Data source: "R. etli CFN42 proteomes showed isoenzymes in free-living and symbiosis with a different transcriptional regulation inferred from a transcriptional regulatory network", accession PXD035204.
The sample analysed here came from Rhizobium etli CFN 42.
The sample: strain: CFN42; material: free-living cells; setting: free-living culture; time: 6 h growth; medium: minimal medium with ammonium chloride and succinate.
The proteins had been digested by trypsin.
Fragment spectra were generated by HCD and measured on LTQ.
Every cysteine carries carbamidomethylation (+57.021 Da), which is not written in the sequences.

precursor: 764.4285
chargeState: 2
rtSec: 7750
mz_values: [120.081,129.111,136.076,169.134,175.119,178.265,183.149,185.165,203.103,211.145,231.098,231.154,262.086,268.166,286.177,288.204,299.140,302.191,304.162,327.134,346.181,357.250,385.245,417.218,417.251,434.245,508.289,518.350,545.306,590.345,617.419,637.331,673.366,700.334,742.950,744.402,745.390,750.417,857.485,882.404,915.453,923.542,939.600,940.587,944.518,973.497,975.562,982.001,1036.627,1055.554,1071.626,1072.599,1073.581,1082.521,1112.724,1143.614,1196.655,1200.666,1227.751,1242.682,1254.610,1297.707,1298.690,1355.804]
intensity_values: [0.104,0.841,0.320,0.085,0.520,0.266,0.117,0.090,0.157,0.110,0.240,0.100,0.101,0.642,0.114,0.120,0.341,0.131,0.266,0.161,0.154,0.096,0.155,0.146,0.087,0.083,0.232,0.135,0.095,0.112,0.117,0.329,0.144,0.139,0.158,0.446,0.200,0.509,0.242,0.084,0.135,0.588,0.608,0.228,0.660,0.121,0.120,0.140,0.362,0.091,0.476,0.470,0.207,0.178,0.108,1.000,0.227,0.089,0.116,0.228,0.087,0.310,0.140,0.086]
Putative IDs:
#1 ATLVAQSIAQQLER - 0.99
Mods: none
Formula: C65H114N20O22
Precursor mass error: +0.5 ppm
Share of listed intensity explained: 31%
Bonds covered: 10 of 13
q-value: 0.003
Protein match: Small ribosomal subunit protein uS3 (rpsC, Q2K9L0)
Location: 113-126
Species: Rhizobium etli
Neutral mass: 1526.842 Da
Peptide ends: one end was not made by the enzyme
Residues whose order the peaks leave open: A1-L3, A5-Q6
Marked peaks: 175.119: y1, 268.166: b3-H2O, 286.177: b3, 304.162: y2, 357.250: a4, 385.245: b4, 417.251: y3, 545.306: y4, 673.366: y5, 744.402: y6, 857.485: y7, 944.518: y8, 1055.554: y9-NH3, 1143.614: y10, 1242.682: y11